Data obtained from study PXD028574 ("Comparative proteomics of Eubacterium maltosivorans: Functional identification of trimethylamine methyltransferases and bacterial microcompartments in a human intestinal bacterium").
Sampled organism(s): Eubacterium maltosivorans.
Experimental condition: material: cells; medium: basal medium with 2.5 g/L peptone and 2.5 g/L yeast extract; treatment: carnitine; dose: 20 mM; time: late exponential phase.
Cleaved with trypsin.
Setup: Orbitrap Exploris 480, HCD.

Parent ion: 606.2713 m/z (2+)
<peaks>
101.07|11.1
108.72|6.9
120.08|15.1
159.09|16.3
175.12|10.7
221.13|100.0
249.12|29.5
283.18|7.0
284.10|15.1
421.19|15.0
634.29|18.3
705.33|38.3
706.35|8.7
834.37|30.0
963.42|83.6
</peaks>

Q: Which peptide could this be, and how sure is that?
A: TFEEANVMDR - 99%

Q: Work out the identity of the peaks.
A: 175.12 -> y1; 421.19 -> y3; 634.29 -> y5; 705.33 -> y6; 834.37 -> y7; 963.42 -> y8; 249.12 -> b2; 221.13 -> a2; 120.08 -> immonium F